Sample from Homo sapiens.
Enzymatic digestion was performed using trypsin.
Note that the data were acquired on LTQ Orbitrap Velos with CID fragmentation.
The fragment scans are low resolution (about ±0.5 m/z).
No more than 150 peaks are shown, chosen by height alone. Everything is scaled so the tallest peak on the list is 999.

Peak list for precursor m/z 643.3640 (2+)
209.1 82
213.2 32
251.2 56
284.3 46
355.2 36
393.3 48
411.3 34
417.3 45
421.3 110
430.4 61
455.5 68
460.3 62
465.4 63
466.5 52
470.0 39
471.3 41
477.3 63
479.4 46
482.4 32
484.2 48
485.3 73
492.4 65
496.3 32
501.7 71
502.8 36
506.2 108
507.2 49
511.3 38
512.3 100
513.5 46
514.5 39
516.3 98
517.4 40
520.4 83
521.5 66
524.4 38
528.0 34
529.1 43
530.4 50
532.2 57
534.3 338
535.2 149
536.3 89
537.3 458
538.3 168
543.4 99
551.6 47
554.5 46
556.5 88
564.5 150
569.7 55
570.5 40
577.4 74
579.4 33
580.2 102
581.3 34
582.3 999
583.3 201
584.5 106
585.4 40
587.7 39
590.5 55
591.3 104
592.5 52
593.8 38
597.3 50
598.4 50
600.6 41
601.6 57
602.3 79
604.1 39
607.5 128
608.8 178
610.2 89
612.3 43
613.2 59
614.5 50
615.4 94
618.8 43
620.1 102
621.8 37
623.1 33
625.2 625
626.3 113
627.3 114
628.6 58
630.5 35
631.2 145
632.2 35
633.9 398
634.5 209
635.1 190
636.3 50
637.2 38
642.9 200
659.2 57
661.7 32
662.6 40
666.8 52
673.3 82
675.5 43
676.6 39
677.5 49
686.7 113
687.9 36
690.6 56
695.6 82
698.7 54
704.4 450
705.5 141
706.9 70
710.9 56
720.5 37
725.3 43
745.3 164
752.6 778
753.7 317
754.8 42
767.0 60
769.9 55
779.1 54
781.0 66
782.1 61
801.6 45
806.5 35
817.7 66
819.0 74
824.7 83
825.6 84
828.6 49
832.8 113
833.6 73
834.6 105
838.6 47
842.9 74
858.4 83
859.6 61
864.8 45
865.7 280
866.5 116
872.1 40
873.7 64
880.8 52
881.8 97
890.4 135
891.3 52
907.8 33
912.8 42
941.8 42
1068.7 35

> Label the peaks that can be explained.
* 213.2 = b_2
* 284.3 = b_3
* 421.3 = b_4
* 485.3 = y_5
* 506.2 = a_5
* 516.3 = b_5-H2O
* 517.4 = b_5-H2O isotope
* 534.3 = b_5
* 535.2 = b_5 isotope
* 537.3 = y_11 2+
* 582.3 = y_6
* 583.3 = y_6 isotope
* 591.3 = b_6
* 592.5 = b_6 isotope
* 634.5 = precursor-H2O 2+
* 695.6 = y_7
* 704.4 = b_7
* 705.5 = b_7 isotope
* 752.6 = y_8
* 753.7 = y_8 isotope
* 865.7 = y_9
* 866.5 = y_9 isotope
* 1068.7 = b_11

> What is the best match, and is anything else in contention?
PDAHLGLPPGLAK
Match confidence: confident, 99%

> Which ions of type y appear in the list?
y5, y6, y7, y8, y9 and y11.

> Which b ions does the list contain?
b2, b3, b4, b5, b6, b7 and b11.